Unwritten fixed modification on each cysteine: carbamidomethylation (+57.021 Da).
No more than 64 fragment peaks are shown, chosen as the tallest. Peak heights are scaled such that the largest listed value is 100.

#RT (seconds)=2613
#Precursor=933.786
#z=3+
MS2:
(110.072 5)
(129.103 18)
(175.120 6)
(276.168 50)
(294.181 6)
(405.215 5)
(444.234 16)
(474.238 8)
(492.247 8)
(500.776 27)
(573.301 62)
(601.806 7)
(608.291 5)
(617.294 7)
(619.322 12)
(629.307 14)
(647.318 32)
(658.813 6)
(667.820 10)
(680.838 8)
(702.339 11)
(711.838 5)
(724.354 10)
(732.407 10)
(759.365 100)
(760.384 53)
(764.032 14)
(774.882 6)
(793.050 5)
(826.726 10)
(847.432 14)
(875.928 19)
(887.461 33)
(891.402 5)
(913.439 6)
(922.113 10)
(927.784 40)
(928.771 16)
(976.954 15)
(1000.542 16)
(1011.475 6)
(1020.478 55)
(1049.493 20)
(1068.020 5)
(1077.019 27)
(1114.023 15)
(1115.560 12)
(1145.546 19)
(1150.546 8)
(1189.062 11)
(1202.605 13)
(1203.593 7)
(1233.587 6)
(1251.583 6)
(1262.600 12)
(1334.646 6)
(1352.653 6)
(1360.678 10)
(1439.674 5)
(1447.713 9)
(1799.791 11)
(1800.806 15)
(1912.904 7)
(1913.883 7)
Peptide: (pyro)-QPITSHLSSDTTTSGTSDLKGEPAETR [0.99]
PTMs: cyclisation to pyroglutamate on the N-terminus | Molecular formula: C115H187N33O48 | From protein: Phosphatase and actin regulator 2 (PHACTR2, O75167) | Protein positions: 273-299 | Species: Homo sapiens | Observed mass: 2798.336 Da | Residues the ladder does not order: Q1-I3, S9-D10, G15-T16, P23-A24
Peak annotations:
759.37: y7
573.30: y5
1020.48: y20^2+
276.17: y2
927.78: p-18^3+
887.46: y8
647.32: b6
1077.02: y21^2+
500.78: y9^2+
1049.49: b10
875.93: y17^2+
1145.55: y22^2+
1000.54: y9
444.23: y8^2+
1114.02: b22^2+
976.95: y19^2+
1800.81: b18 isotope
629.31: b6-18
847.43: b8
1202.61: y11
619.32: a6
1115.56: y10
1262.60: b25^2+
702.34: y6
1189.06: y23^2+
1799.79: b18
724.35: y14^2+
1360.68: y13
826.73: y24^3+
667.82: b13-18^2+
1447.71: y14
1150.55: b11
680.84: y13^2+
492.25: b5-18
1912.90: b19
617.29: b12-18^2+
601.81: y11^2+
175.12: y1
1251.58: b12
774.88: y15^2+
1334.65: b13-18
1011.48: y20-18^2+
294.18: a3
1352.65: b13
1233.59: b12-18
1068.02: y21-18^2+
1439.67: b14
891.40: b18-18^2+
110.07: Imm-H
405.22: y3

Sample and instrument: Organism of origin: Homo sapiens. The peptides come from proteins digested with trypsin. Fragmentation: HCD.